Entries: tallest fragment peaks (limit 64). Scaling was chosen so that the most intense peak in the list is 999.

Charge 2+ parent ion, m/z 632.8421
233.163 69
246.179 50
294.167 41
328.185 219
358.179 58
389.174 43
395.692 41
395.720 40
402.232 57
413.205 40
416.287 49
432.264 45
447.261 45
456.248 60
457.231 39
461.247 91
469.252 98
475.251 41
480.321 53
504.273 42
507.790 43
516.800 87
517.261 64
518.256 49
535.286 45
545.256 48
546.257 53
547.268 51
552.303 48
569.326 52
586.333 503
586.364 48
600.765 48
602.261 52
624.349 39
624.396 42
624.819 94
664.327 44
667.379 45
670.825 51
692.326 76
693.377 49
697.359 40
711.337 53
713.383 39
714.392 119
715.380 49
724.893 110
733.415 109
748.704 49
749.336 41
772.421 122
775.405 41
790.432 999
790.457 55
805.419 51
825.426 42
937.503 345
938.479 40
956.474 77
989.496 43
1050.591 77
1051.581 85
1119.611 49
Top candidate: VDLFGTTDAVVK
Assignment confidence: confident, 99%
PTMs: none
Formula: C57H93N13O19
Monoisotopic mass: 1263.6711 Da
Mass error: -1.1 ppm
Share of listed intensity explained: 42%
Measured neutral mass: 1263.670 Da
Termini: one end was not made by the enzyme
Order not shown by the fragments: V1-D2, T6-D8, A9-V10, V11-K12
Interpreted peaks: 246.18 is y2+; 328.19 is b3+; 395.72 is y8++; 416.29 is y4+; 447.26 is a4+; 469.25 is y9++; 475.25 is b4+; 516.80 is y10-H2O++; 733.42 is y7+; 772.42 is y8-H2O+; 790.43 is y8+; 937.50 is y9+; 1050.59 is y10+

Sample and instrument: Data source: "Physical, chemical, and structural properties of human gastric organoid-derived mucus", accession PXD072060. Species listed for the study: Homo sapiens and Sus scrofa domesticus. Proteins were proteolysed with trypsin. The experiment used Bruker Daltonics timsTOF series as its mass spectrometer.